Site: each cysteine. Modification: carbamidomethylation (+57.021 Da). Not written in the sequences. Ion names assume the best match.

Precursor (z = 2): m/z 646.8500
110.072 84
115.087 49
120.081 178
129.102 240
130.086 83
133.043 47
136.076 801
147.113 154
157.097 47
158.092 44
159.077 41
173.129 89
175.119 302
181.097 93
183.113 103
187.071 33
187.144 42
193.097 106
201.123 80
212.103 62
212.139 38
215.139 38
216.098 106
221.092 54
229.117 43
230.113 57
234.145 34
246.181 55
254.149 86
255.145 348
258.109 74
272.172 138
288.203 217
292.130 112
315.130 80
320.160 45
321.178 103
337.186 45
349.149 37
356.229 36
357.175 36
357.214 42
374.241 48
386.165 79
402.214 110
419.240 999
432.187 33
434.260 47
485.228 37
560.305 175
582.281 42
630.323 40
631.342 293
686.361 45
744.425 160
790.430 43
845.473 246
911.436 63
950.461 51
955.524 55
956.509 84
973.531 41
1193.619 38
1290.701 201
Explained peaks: y1 = 147.11, y2 = 246.18, y3 = 374.24, y5 = 560.31, y6 = 631.34, y7 = 744.43, y8 = 845.47, y9 = 973.53, y11 = 1193.62, b2 = 157.10, b3 = 320.16, y1-17 = 130.09, y3-18 = 356.23, y3-17 = 357.21, y9-18 = 955.52, y9-17 = 956.51, a2 = 129.10, internal AGE = 258.11, internal GEQ = 315.13, internal GYQ = 349.15, internal EQV = 357.18, internal AGEQ = 386.17, immonium Y = 136.08
Likeliest peptide: VGYQTIAGEQVK
Probability correct: 0.90
Also possible: none in contention
PTMs: none | Monoisotopic mass: 1291.6772 Da | Error: +6.4 ppm | Share of listed intensity explained: 40% | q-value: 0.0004 | Measured neutral mass: 1291.685 Da | Peptide ends: one end was not made by the enzyme

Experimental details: Organisms in this study: Spodoptera frugiperda and Trichoplusia ni. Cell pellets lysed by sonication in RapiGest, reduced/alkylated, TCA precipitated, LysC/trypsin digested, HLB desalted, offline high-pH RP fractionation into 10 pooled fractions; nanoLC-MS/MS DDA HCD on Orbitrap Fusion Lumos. Conditions of this sample: strain: Sf21; material: cells; extract: tryptic peptides, high pH reversed-phase prefractionated; method: MaxQuant Andromeda peak list, HCD FTMS. Protease used: trypsin. Processing: isotope clusters collapsed and converted to charge 1; other peaks left as measured.